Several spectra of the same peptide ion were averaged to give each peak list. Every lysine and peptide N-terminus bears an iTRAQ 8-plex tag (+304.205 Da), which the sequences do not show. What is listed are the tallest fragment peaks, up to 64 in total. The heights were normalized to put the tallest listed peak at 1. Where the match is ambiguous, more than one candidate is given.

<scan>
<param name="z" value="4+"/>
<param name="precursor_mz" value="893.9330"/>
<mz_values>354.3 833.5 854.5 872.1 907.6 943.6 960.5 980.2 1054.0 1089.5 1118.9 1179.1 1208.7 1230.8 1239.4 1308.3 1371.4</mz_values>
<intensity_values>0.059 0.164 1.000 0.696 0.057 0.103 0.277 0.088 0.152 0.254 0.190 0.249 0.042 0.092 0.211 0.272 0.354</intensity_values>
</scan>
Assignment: GYSQNPQQMQLQQQHQQQQQQQQWSR (toss-up, 60%)
What each peak is: y7 (960.5), y16++ (1054.0), y21+++ (907.6), b5 (854.5), b17++ (1179.1), b20++ (1371.4), y7-NH3 (943.6), y19-NH3++ (1239.4)

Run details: Organism: Arabidopsis thaliana. Fragmentation was carried out by CID. Fragments were measured at unit resolution, so match them within 0.5 m/z.